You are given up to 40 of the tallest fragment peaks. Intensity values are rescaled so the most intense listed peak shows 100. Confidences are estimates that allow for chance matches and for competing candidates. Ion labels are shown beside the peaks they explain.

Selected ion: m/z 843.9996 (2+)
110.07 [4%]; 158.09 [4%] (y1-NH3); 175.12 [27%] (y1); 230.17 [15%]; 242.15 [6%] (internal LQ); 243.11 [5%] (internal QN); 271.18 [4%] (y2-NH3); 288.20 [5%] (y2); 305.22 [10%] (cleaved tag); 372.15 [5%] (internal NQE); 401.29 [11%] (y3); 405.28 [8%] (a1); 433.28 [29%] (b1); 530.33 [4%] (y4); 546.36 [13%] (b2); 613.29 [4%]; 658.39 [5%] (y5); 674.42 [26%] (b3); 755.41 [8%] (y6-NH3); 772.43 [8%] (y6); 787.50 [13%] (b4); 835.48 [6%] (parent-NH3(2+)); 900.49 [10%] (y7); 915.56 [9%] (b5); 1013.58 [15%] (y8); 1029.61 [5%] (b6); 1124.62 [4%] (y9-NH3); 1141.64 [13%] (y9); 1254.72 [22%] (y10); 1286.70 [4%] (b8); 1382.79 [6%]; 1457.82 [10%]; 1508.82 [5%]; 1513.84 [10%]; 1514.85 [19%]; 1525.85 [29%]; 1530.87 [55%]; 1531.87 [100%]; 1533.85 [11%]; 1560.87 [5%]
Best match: [+304.2071]-QLQLQNQEILR
Match probability: 99%
Also possible: none close
Chemical formula: C67[13C]7H128N20[15N]2O22 | Calculated mass: 1685.9749 Da | Share of listed intensity explained: 51% | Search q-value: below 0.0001

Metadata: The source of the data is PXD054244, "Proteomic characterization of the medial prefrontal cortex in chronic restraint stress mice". The biological source of the sample is Mus musculus. Experimental condition: material: medial prefrontal cortex. For digestion, trypsin was used. For these measurements the instrument was Orbitrap Fusion Lumos.